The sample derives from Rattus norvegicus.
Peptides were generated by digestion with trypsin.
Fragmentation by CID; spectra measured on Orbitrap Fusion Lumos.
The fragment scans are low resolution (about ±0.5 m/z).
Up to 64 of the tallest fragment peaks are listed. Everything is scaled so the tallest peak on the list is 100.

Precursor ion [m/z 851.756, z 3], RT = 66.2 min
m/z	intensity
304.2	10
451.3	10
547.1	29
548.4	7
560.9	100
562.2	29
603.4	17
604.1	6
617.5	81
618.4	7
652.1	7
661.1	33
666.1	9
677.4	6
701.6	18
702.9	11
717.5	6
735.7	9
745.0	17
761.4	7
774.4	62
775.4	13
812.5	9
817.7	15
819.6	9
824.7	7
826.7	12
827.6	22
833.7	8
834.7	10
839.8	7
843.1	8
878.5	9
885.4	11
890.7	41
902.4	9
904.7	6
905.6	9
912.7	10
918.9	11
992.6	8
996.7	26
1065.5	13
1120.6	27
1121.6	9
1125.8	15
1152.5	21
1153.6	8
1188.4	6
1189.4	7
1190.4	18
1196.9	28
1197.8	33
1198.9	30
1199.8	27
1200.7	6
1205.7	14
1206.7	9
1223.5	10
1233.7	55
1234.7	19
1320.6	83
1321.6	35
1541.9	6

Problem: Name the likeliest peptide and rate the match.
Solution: [+304.2071]-ARPEAYQIPASYQPDEEER
Confidence: near certain, 99%

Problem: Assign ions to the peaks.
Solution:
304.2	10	y2
451.3	10	?
547.1	29	?
548.4	7	?
560.9	100	b7^2
562.2	29	y4
603.4	17	y10-H2O^2
604.1	6	?
617.5	81	b8^2
618.4	7	?
652.1	7	?
661.1	33	y11^2
666.1	9	b9^2
677.4	6	y5
701.6	18	b10^2
702.9	11	?
717.5	6	y12^2
735.7	9	?
745.0	17	b11^2
761.4	7	?
774.4	62	y6
775.4	13	y6 iso1
812.5	9	b5-NH3
817.7	15	b12-H2O^2
819.6	9	?
824.7	7	?
826.7	12	b12^2
827.6	22	?
833.7	8	?
834.7	10	?
839.8	7	?
843.1	8	?
878.5	9	?
885.4	11	y7-NH3
890.7	41	b13^2
902.4	9	y7
904.7	6	?
905.6	9	?
912.7	10	?
918.9	11	?
992.6	8	b6
996.7	26	b15^2
1065.5	13	y8
1120.6	27	b7
1121.6	9	b7 iso1
1125.8	15	b17^2
1152.5	21	y9
1153.6	8	y9 iso1
1188.4	6	?
1189.4	7	?
1190.4	18	b18^2
1196.9	28	?
1197.8	33	?
1198.9	30	?
1199.8	27	?
1200.7	6	?
1205.7	14	a8
1206.7	9	?
1223.5	10	y10
1233.7	55	b8
1234.7	19	b8 iso1
1320.6	83	y11
1321.6	35	y11 iso1
1541.9	6	?

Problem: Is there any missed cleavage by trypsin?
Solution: None were missed.

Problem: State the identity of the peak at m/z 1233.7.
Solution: Peak at m/z 1233.7, assigned b8: the first 8 residues (ARPEAYQI), charge 1+.

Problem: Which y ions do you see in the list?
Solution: y2, y4, y5, y6, y7, y8, y9, y10, y11 and y12.

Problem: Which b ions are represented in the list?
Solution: b6, b7, b8, b9, b10, b11, b12, b13, b15, b17 and b18.